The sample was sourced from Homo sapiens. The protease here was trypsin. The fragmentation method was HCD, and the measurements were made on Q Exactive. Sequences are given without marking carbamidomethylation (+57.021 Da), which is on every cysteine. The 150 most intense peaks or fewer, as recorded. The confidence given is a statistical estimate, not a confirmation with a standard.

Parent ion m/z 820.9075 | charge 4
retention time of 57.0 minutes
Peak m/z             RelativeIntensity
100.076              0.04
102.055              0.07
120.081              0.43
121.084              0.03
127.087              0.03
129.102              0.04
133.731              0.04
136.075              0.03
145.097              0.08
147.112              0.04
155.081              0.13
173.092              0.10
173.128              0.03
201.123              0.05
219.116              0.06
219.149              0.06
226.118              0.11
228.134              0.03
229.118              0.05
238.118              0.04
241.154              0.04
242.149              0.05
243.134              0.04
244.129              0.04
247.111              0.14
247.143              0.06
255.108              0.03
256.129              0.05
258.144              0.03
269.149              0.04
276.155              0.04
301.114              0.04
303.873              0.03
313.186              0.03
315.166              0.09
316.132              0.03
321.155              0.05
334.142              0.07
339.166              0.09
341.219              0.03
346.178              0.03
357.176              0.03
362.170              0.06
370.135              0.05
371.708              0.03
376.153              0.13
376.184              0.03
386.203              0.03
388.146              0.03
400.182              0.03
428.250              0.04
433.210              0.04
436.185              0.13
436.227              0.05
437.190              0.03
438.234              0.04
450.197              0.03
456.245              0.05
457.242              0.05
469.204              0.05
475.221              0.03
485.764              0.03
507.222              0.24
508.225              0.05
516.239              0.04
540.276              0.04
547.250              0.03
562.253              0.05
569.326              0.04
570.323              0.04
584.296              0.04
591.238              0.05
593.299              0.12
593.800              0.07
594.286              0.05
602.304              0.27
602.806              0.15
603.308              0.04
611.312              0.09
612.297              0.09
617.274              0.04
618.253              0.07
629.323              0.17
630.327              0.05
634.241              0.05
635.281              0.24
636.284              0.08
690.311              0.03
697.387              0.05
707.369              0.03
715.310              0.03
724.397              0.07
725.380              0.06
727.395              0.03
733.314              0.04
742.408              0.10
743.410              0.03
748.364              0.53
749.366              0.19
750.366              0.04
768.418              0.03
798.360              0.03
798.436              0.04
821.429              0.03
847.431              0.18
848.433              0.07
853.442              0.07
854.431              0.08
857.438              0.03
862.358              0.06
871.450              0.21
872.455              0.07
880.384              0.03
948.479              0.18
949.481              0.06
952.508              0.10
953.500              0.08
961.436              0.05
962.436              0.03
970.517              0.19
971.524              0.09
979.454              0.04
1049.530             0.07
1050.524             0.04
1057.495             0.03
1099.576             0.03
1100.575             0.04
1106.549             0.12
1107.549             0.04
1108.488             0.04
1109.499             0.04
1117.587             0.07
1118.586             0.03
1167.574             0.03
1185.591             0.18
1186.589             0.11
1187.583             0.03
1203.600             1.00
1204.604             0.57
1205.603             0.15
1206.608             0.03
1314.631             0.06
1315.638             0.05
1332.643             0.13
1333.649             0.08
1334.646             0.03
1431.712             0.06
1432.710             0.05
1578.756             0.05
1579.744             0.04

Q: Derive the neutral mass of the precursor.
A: It is 3279.601 Da, since (m/z − 1.00728) × 4 gives that value.

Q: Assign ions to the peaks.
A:
- immonium E, 102.055
- immonium F, 120.081
- immonium F iso1, 121.084
- y(1)-H2O, 129.102
- a(2), 145.097
- y(1), 147.112
- b(2)-H2O, 155.081
- b(2), 173.092
- int TV-CO, 173.128
- int TV, 201.123
- int VM(+15.99)-CO, 219.116
- int VF-CO, 219.149
- b(3)-H2O, 226.118
- int NL, 228.134
- int EV, 229.118
- int PGT-H2O, 238.118
- int LQ, 242.149
- int IE, 243.134
- b(3), 244.129
- int VM(+15.99), 247.111
- int VF, 247.143
- int PGT, 256.129
- y(2)-H2O, 258.144
- y(2), 276.155
- int DGQ, 301.114
- int LQA, 313.186
- b(4), 315.166
- int SVM(+15.99)-H2O, 316.132
- int SVM(+15.99), 334.142
- int NLI, 341.219
- int VM(+15.99)V, 346.178
- int PGTT, 357.176
- int FVD, 362.170
- int M(+15.99)VE, 376.153
- int EVF, 376.184
- int ASNL, 386.203
- int DGQS, 388.146
- int VDGQ, 400.182
- int SNLI, 428.250
- int SVM(+15.99)V, 433.210
- y(3), 436.185
- y(3) iso1, 437.190
- int PGTTV, 456.245
- int VM(+15.99)VE, 475.221
- y(4), 507.222
- y(4) iso1, 508.225
- b(6), 516.239
- int PGTTVL, 569.326
- y(11)-H2O 2+, 593.299
- y(11)-H2O 2+ iso1, 593.800
- y(11) 2+, 602.304
- y(11) 2+ iso1, 602.806
- y(11) 2+ iso2, 603.308
- b(7)-H2O, 611.312
- b(7)-NH3, 612.297
- y(5)-H2O, 617.274
- y(5)-NH3, 618.253
- b(7), 629.323
- b(7) iso1, 630.327
- y(5), 635.281
- y(5) iso1, 636.284
- b(8)-H2O, 724.397
- b(8)-NH3, 725.380
- b(8), 742.408
- b(8) iso1, 743.410
- y(6), 748.364
- y(6) iso1, 749.366
- y(6) iso2, 750.366
- y(7), 847.431
- y(7) iso1, 848.433
- b(9)-H2O, 853.442
- b(9)-NH3, 854.431
- b(9), 871.450
- b(9) iso1, 872.455
- y(8), 948.479
- y(8) iso1, 949.481
- b(10)-H2O, 952.508
- b(10)-NH3, 953.500
- b(10), 970.517
- b(10) iso1, 971.524
- y(9), 1049.530
- b(11)-H2O, 1099.576
- y(10), 1106.549
- y(10) iso1, 1107.549
- b(11), 1117.587
- b(11) iso1, 1118.586
- y(11)-H2O, 1185.591
- y(11)-H2O iso1, 1186.589
- y(11)-H2O iso2, 1187.583
- y(11), 1203.600
- y(11) iso1, 1204.604
- y(11) iso2, 1205.603
- y(11) iso3, 1206.608
- y(12)-H2O, 1314.631
- y(12)-H2O iso1, 1315.638
- y(12), 1332.643
- y(12) iso1, 1333.649
- y(12) iso2, 1334.646
- y(13), 1431.712
- y(13) iso1, 1432.710
- y(14), 1578.756

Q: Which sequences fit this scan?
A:
* ATAASNLIEVFVDGQSVM(+15.99)VEPGTTVLQACEK	0.99

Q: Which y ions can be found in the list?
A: y1, y2, y3, y4, y5, y6, y7, y8, y9, y10, y11, y12, y13 and y14.